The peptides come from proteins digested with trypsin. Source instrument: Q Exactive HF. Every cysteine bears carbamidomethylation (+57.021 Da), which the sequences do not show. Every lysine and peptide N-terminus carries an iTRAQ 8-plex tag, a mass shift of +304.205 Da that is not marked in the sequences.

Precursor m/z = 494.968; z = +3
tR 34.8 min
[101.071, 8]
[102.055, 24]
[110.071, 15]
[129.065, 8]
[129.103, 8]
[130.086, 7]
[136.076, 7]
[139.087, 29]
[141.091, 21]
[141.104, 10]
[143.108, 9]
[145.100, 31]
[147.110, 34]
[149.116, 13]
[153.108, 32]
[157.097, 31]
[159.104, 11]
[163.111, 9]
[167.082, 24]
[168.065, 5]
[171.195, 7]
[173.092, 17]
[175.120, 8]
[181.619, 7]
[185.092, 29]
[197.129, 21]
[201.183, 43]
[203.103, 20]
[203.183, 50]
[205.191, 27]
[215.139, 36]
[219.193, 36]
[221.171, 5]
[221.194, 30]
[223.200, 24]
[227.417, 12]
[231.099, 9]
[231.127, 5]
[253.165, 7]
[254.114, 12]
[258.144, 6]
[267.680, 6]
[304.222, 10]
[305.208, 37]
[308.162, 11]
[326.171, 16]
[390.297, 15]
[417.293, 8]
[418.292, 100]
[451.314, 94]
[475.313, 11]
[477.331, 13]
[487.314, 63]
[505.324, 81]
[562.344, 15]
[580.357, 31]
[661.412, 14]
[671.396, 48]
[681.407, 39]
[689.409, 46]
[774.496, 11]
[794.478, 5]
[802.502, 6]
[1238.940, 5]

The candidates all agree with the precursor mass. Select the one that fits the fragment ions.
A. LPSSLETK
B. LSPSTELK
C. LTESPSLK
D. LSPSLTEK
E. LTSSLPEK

LSPSLTEK, candidate D. Count of matched b and y ions: 6 for A, 5 for B, 2 for C, 8 for D and 3 for E.

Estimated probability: 99%
Peak assignments: 102.06 [E immonium], 305.21 [whole tag], 390.30 [a1], 418.29 [b1], 451.31 [y1], 477.33 [a2], 487.31 [b2-18], 505.32 [b2], 562.34 [y2-18], 580.36 [y2], 661.41 [a4], 671.40 [b4-18], 681.41 [y3], 689.41 [b4], 774.50 [a5], 794.48 [y4], 802.50 [b5]